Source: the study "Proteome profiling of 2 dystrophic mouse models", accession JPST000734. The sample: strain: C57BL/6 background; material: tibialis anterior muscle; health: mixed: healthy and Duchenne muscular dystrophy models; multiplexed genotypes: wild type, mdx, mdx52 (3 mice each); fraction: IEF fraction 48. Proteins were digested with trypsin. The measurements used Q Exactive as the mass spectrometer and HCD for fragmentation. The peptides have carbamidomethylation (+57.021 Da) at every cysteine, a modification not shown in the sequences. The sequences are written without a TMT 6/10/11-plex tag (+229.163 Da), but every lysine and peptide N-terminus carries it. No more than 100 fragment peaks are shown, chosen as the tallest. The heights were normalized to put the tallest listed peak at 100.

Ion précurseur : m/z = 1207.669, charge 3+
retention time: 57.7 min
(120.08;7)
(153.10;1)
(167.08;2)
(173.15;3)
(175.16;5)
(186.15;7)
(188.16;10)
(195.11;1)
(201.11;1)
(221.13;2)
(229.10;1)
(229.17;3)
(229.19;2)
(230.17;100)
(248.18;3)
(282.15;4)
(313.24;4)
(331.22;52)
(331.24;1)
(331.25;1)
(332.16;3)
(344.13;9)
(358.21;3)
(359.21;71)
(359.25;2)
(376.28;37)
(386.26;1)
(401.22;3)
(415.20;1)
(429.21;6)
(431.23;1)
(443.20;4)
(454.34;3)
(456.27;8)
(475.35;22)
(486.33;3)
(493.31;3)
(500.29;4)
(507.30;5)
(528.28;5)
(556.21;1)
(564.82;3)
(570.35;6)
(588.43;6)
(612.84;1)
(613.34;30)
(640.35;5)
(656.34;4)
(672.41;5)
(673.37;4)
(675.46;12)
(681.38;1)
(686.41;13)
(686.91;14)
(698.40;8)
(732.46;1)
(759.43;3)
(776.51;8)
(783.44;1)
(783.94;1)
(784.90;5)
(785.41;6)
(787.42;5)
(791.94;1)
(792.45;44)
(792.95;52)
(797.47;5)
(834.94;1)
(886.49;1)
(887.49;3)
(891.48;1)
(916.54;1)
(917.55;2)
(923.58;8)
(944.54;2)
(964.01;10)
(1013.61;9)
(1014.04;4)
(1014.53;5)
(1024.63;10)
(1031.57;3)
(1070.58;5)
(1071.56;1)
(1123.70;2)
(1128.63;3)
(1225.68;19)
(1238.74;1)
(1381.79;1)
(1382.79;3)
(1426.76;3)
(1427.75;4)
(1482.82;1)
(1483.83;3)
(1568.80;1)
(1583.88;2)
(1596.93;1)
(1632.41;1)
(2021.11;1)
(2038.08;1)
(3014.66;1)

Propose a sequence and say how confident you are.
1. EPPSFVQKPDPMDVLTGSNVTFTSIVK (very strong, 99%)

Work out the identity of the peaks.
230.17 cleaved tag, 359.21 b1, 792.95 b10(2+) M+1, 331.22 a1, 792.45 b10(2+), 376.28 y1, 475.35 y2, 686.91 b8(2+) M+1, 686.41 b8(2+), 675.46 y4, 1024.63 y7, 964.01 b13(2+), 344.13 internal DPM, 456.27 b2, 698.40 internal QKPD, 923.58 y6, 776.51 y5, 120.08 imm(F), 570.35 internal KPD, 588.43 y3, 429.21 internal PPSF, 787.42 b5, 640.35 b4, 528.28 internal PPSFV, 656.34 internal PPSFVQ, 282.15 internal PPS, 443.20 internal PMDV, 332.16 internal PSF, 486.33 internal QK, 759.43 a5, 1123.70 y8, 1583.88 b10, 359.25 y1-NH3, 886.49 b6, 916.54 internal PSFVQK, 195.11 internal PP, 431.23 internal PSFV, 783.94 b10-H2O(2+) M+1, 201.11 internal PM-CO, 229.10 internal PM, 556.21 internal PDPMD, 1381.79 y11, 732.46 internal FVQK, 783.44 b10-H2O(2+)

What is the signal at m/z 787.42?
The peak at m/z 787.42 comes from b5, that is, the first 5 residues (EPPSF), charge 1+.

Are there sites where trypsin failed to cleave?
Zero missed sites.

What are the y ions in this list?
y1, y2, y3, y4, y5, y6, y7, y8 and y11.

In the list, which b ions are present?
b1, b2, b4, b5, b6, b8, b10 and b13.